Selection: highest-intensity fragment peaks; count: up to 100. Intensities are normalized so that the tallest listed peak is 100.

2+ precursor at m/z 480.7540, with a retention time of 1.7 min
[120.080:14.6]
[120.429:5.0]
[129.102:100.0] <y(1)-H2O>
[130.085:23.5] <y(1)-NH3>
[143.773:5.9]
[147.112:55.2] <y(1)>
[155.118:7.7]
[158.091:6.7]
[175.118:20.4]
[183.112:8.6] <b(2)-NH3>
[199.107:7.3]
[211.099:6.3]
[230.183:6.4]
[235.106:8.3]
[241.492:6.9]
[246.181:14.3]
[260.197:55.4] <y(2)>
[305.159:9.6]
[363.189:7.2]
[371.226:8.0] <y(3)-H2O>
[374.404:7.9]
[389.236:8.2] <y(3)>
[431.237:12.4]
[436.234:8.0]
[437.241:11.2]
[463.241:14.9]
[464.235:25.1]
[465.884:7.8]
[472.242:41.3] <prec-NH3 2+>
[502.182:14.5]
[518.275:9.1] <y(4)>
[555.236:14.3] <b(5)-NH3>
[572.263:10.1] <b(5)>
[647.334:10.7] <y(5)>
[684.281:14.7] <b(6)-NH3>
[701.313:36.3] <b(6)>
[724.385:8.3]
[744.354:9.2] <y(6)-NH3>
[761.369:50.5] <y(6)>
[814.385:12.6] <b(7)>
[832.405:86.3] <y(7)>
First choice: KANEEELK
Assignment confidence: confident
PTMs: none; Chemical formula: C40H69N11O16; Monoisotopic mass: 959.4924 Da; Precursor mass error: +1.1 ppm; Matched intensity: 70%; Cleavages seen: 7 of 7; Taxon: Mus musculus; Measured neutral mass: 959.493 Da; Residues whose order the peaks leave open: none

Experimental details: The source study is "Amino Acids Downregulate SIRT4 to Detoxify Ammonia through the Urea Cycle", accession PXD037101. The origin of the sample is Mus musculus. The sample: material: liver; extract: carbamyl-lysine peptide immunoenrichment. The protein sample was treated with trypsin for digestion. Instrument: Orbitrap Fusion Lumos (fragmentation by HCD).